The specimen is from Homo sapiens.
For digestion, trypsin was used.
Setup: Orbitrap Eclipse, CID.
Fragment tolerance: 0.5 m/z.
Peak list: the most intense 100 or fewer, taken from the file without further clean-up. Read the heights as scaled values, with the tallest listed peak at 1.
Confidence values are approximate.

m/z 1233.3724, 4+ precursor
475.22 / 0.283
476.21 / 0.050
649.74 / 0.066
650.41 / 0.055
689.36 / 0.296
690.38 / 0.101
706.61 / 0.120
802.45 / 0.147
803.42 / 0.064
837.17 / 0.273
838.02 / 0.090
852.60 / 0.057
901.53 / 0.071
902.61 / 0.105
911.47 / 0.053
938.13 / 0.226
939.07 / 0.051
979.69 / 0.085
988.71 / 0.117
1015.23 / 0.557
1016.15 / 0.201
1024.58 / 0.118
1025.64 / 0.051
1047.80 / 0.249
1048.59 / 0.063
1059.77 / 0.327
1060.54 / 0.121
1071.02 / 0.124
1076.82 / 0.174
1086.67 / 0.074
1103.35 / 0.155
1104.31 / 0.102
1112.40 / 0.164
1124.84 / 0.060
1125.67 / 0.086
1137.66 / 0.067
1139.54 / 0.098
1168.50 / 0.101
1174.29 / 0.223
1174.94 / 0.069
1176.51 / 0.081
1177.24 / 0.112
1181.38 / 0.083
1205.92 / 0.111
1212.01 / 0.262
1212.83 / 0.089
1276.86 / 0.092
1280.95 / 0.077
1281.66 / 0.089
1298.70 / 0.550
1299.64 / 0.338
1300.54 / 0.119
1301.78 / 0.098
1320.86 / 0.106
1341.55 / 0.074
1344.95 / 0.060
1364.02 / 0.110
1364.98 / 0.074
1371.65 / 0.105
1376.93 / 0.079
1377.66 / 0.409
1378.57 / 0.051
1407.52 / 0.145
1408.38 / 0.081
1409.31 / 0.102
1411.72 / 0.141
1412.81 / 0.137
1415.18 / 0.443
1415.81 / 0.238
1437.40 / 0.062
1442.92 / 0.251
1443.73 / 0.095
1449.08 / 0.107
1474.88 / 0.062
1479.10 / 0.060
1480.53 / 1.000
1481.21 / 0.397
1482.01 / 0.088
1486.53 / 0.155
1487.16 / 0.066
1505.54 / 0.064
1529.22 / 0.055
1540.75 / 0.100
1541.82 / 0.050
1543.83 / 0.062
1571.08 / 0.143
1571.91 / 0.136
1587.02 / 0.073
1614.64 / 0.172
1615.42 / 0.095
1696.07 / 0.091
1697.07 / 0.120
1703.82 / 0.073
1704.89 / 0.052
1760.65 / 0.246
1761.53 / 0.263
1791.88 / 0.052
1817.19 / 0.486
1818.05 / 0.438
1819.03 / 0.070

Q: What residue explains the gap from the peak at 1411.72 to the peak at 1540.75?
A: The gap is 129.03, which matches glutamate (E), residue mass 129.04.

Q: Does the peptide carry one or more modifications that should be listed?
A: Yes. Modification(s): a TMTpro tag on the N-terminus, carbamidomethylation on C2 and a TMTpro tag on K23.

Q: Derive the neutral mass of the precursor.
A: 4929.460 Da [(m/z − 1.00728) × 4].

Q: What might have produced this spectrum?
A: {"(+304.21)-LC(+57.02)YVALDFEQEMATAASSSSLEK(+304.21)SYELPDGQVITIGNER": "99%"}

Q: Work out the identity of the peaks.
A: 475.22 is y4, 476.21 is y4 M+1, 689.36 is y6, 690.38 is y6 M+1, 706.61 is y13++, 802.45 is y7, 803.42 is y7 M+1, 852.60 is y15++, 901.53 is y8, 911.47 is b5, 1024.58 is b6, 1025.64 is b6 M+1, 1059.77 is b16++, 1086.67 is y10, 1112.40 is y17++, 1139.54 is b7, 1276.86 is y20++, 1298.70 is y12, 1299.64 is y12 M+1, 1364.02 is y22++, 1407.52 is y23++, 1411.72 is y13, 1412.81 is y13 M+1, 1415.81 is b9, 1442.92 is y24++, 1540.75 is y14, 1541.82 is y14 M+1, 1543.83 is b10, 1571.08 is b23++, 1614.64 is b24++, 1696.07 is b25++, 1703.82 is y15, 1704.89 is y15 M+1, 1760.65 is b26++, 1817.19 is b27++